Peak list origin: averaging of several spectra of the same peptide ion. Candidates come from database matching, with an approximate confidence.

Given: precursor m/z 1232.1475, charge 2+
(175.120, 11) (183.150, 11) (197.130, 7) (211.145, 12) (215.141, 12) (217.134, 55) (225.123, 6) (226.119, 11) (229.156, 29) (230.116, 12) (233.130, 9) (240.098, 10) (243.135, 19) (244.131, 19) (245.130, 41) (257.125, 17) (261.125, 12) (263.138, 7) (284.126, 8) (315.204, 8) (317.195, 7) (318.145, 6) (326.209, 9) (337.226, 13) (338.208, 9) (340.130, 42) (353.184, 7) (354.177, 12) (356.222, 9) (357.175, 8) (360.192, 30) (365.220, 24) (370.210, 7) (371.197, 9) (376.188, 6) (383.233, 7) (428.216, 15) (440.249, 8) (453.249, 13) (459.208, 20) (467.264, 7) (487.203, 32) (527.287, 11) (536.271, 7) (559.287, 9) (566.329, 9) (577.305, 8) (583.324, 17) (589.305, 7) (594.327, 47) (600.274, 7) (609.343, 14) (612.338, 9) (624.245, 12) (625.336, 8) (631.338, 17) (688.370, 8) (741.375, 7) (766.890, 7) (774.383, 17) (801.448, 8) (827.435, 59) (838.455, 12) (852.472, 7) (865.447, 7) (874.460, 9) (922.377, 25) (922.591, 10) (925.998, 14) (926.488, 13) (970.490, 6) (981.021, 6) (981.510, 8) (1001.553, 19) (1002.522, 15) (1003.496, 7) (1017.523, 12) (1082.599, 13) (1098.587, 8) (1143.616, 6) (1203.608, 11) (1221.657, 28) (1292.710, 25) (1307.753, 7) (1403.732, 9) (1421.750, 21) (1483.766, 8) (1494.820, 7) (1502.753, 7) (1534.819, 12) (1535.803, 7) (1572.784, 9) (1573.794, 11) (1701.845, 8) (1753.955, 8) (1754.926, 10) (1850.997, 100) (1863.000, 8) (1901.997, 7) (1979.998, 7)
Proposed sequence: ELLQQPGYIQ[Deamidated]AGYSLLNASVAAR
Match confidence: 99%
Modifications: deamidation on Q10; Matched intensity: 24%; Residues whose order the peaks leave open: E1-L2, G7-Y8, G12-Y13, S14-L15, N17-V20
Interpreted peaks:
y1 175.120
y3 317.195
y7 688.370
y8 801.448
y10 1001.553
y12 1221.657
y13 1292.710
y14 1421.750
y15 1534.819
y17 1754.926
y18^2+ 926.488
y19 1979.998
b2 243.135
b3 356.222
b5 612.338
y14-H2O 1403.732
y19-H2O^2+ 981.510
b2-H2O 225.123
b3-H2O 338.208
b4-NH3 467.264
b5-H2O 594.327
a2 215.141
PGY internal 318.145
QQP internal 354.177
LQQ internal 370.210
IQ[Deamidated]AG internal 371.197
y15 13C 1535.803

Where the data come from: In terms of species, the sample is from Escherichia coli. Fragmentation | HCD.